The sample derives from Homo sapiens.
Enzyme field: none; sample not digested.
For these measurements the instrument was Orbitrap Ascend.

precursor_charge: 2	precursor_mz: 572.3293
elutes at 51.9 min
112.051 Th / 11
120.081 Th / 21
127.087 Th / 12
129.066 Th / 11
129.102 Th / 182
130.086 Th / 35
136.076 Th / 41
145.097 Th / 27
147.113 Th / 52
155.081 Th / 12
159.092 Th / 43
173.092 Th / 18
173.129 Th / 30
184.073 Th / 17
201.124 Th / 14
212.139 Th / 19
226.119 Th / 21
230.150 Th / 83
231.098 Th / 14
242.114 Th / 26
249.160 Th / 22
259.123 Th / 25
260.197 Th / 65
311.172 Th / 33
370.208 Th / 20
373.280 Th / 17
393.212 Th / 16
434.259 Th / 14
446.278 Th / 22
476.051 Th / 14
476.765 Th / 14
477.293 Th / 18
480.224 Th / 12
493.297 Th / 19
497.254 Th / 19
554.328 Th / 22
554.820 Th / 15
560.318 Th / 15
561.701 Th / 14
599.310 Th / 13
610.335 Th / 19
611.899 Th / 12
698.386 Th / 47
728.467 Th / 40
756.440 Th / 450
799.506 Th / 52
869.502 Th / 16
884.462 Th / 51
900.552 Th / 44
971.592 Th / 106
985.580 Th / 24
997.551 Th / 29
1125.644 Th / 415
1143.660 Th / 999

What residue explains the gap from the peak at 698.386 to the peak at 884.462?
The residue mass of tryptophan (W) is 186.079, which matches the gap of 186.076.

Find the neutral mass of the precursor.
1142.644 Da, the result of (m/z minus 1.00728) times 2.

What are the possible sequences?
GTTKPVNWLK (confidence 99%)

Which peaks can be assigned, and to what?
129.102 y1-H2O | 130.086 y1-NH3 | 147.113 y1 | 159.092 imm(W) | 242.114 b3-H2O | 260.197 y2 | 311.172 internal PVN | 370.208 b4-H2O | 434.259 y7-NH3²⁺ | 446.278 y3 | 493.297 y8²⁺ | 497.254 internal PVNW | 560.318 y4 | 610.335 internal PVNWL | 698.386 b7 | 756.440 y6 | 884.462 b8 | 985.580 y8 | 997.551 b9 | 1143.660 parent

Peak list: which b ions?
b7, b8 and b9.

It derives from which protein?
Cell cycle control protein 50A (TMEM30A, Q9NV96), residues 229 to 238.